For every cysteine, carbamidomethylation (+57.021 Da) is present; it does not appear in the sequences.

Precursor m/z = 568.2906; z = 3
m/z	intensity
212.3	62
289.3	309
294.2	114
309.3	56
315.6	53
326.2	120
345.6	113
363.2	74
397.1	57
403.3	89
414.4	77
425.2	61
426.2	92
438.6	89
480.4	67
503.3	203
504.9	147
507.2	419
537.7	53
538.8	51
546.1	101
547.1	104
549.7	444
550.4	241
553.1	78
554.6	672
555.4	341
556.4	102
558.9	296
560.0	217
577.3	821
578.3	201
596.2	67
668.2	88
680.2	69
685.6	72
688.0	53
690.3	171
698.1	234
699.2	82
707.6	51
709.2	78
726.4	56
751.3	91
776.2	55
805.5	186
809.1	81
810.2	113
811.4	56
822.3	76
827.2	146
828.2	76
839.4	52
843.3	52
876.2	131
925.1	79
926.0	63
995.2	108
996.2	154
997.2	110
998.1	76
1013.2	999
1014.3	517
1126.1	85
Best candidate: NSSYFVEWIPNNVK[+6.0201]
Probability correct: 0.99
Next best: -
Calculated mass: 1701.8458 Da | Precursor mass error: +2.4 ppm | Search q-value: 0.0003 | Neutral mass: 1701.850 Da | Stretches of unproven order: N1-S2, Y4-V6, P10-N12, V13-K14
Fragment annotation:
1013.2	b8
577.3	y5
554.6	b9-H2O 2+
1014.3	b8 isotope
507.2	b8 2+
289.3	y5 2+
698.1	b6
503.3	y8 2+
578.3	y5 isotope
690.3	y6
827.2	b7
876.2	y7
345.6	y6 2+
995.2	b8-H2O
751.3	y12 2+
438.6	y7 2+
699.2	b6 isotope
809.1	b7-H2O
828.2	b7 isotope
680.2	b6-H2O
726.4	b12 2+
707.6	y11 2+

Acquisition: The sample under study is from Mus musculus. Experimental condition: strain: TtT/GF; material: cultured cells; silac mix: vehicle (light) and TGFβ (heavy); fraction: fraction 8. The digest was prepared with trypsin. The measurements were made on LTQ Orbitrap. Low-resolution MS/MS; allow 0.5 m/z on fragment masses.